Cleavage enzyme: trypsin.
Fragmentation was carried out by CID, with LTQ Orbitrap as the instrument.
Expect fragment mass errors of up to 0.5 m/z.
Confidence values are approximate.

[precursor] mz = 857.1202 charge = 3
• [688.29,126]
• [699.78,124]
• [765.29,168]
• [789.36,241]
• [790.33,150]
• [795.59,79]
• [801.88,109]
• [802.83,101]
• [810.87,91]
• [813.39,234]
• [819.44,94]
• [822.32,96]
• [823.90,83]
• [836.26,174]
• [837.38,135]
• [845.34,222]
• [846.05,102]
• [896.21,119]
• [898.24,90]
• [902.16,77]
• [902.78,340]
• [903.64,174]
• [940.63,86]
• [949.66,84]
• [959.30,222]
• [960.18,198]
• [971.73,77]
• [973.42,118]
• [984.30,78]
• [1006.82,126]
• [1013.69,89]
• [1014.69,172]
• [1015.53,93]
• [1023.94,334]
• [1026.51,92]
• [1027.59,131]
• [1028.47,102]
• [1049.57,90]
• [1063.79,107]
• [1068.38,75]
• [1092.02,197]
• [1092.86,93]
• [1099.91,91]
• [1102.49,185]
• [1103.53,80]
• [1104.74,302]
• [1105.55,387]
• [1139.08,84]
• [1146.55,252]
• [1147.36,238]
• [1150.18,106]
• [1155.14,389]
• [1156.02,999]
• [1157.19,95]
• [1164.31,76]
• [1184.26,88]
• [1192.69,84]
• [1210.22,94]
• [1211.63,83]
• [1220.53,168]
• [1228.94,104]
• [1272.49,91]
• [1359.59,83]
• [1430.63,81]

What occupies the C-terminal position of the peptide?
Lysine [K].

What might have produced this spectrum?
MKTYQLMATAASGIEAITGNELKK
Confidence: 99%
Competing matches: n/a

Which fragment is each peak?
688.29 y6+
765.29 b6+
789.36 y7+
790.33 y7+ 13C
801.88 y16++
902.78 y18++
973.42 y9+
1023.94 y20++
1068.38 b9+
1102.49 y10+
1103.53 y10+ 13C
1105.55 y21++
1156.02 y22++
1359.59 y13+
1430.63 y14+

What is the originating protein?
Putative N6-adenine-specific DNA methylase (C8U37_10954, A0A2T5IKE1), residues 1 to 24.

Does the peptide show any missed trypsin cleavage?
Yes, 2; the enzyme did not cut after K2 and K23.

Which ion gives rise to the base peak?
What appears at m/z 1156.02 is y22++, namely the last 22 residues (TYQLMATAASGIEAITGNELKK), charge 2+.

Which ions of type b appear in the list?
b6 and b9.